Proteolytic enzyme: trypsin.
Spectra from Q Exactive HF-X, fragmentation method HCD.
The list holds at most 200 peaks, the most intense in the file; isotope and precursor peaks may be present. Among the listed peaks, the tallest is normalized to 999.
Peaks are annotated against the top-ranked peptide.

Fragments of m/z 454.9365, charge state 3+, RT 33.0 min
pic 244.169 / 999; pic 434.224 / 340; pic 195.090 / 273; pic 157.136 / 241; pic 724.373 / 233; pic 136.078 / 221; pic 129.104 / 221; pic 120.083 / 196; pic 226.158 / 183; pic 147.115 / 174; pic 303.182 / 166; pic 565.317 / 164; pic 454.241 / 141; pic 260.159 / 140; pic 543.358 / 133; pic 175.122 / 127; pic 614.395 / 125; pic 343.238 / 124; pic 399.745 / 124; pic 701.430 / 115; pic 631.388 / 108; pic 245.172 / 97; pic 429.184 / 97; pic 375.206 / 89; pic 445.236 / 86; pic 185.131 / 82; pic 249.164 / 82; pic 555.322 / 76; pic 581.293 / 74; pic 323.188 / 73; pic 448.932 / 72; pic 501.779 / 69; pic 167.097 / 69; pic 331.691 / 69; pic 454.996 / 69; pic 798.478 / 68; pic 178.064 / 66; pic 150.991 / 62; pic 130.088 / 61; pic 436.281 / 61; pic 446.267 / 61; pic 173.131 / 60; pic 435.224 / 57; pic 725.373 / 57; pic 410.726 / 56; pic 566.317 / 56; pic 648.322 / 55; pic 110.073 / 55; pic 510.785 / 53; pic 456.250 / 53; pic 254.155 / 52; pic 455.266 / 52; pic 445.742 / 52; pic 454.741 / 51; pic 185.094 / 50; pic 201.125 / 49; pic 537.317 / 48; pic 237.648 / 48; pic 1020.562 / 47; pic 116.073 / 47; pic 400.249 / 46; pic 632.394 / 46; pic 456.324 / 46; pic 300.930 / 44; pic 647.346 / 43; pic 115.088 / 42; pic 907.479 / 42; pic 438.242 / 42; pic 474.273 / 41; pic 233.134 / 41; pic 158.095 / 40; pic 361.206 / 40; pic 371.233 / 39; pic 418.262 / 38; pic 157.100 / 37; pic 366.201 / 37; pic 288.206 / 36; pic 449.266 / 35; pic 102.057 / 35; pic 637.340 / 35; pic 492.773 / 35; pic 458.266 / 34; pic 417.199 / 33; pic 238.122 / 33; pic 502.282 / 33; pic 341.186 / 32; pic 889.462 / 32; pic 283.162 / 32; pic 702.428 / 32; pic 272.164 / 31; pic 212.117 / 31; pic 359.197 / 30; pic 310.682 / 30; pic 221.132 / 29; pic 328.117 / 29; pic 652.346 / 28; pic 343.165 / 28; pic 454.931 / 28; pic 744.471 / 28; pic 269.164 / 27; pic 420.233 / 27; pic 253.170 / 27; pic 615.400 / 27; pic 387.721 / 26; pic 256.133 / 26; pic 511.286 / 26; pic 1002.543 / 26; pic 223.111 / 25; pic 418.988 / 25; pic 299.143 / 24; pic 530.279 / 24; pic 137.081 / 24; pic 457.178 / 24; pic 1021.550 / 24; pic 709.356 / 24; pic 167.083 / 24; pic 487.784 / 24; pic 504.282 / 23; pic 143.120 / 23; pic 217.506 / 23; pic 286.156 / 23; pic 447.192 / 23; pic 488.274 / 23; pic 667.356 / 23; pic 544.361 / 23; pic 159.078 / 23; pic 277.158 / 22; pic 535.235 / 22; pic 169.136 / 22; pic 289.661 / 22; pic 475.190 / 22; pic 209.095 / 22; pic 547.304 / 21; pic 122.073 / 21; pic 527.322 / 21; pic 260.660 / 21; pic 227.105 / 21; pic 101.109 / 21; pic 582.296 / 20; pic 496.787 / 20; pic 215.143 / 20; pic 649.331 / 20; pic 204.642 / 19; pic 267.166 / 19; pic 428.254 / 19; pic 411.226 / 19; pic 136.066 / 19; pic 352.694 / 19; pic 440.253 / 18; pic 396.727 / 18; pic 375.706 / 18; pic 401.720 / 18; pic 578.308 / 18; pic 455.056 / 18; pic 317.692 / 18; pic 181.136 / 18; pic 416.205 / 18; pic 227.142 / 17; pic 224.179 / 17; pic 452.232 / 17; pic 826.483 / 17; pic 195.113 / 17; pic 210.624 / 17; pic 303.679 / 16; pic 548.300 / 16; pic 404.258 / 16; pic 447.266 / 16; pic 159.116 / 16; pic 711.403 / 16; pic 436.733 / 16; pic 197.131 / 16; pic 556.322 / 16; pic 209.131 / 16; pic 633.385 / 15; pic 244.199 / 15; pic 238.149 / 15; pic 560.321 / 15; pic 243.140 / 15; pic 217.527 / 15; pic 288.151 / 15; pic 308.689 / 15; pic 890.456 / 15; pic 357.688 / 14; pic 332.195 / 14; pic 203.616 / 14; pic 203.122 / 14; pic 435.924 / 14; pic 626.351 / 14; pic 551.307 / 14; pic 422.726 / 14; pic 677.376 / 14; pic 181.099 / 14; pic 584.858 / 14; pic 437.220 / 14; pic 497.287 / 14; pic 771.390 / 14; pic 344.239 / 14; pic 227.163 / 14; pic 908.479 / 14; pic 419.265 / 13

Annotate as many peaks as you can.
Imm-K at 101.109, Imm-E at 102.057, Imm-H at 110.073, y1-H2O at 129.104, y1-NH3 at 130.088, y1 at 147.115, internal PS-CO at 157.100, internal SA at 159.078, internal PS-H2O at 167.083, a2 at 167.097, internal VP-CO at 169.136, internal SL-CO at 173.131, internal PS at 185.094, b2 at 195.090, internal VP at 197.131, internal SL at 201.125, internal EP-H2O at 209.095, internal IE-CO at 215.143, y2-H2O at 226.158, internal EP at 227.105, y2-NH3 at 227.142, y2-H2O iso1 at 227.163, internal PSA-H2O at 238.122, internal IE at 243.140, y2 at 244.169, y2 iso1 at 245.172, internal ASL-H2O at 254.155, internal PSA at 256.133, internal ASL at 272.164, b5^2 at 283.162, b3 at 323.188, b6^2 at 331.691, b6^2 iso1 at 332.195, internal PSAS at 343.165, y3 at 343.238, y3 iso1 at 344.239, internal SASL at 359.197, b7-H2O^2 at 366.201, internal KIE at 371.233, b7^2 at 375.206, b7^2 iso1 at 375.706, y8^2 at 399.745, y8^2 iso1 at 400.249, b8-H2O^2 at 401.720, b8^2 at 410.726, b8^2 iso1 at 411.226, b4-H2O at 418.262, b4-H2O iso1 at 419.265, b9-H2O^2 at 445.236, b9-H2O^2 iso1 at 445.742, precursor-H2O^3 at 448.932, precursor-H2O^3 iso1 at 449.266, internal PSASL at 456.250, b10-H2O^2 at 501.779, b10-H2O^2 iso1 at 502.282, b10^2 at 510.785, b10^2 iso1 at 511.286, y5 at 543.358, y5 iso1 at 544.361, b5-H2O at 547.304, internal PSASLV at 555.322, internal PSASLV iso1 at 556.322, b11^2 at 560.321, b5 at 565.317, b5 iso1 at 566.317, y11^2 at 584.858, y6 at 614.395, y6 iso1 at 615.400, y7 at 701.430, y7 iso1 at 702.428, y8 at 798.478, b9-H2O at 889.462, b9 at 907.479, b9 iso1 at 908.479, b10-H2O at 1002.543, b10 at 1020.562

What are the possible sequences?
GHKIEPSASLVPK
Confidence: confident, 99%
Next best: none close

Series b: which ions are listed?
b2, b3, b5, b6, b7, b8, b9, b10 and b11.

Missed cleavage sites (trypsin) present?
1 in total, after K3.

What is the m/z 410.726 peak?
m/z 410.726 = b8^2; the first 8 residues (GHKIEPSA), charge 2+.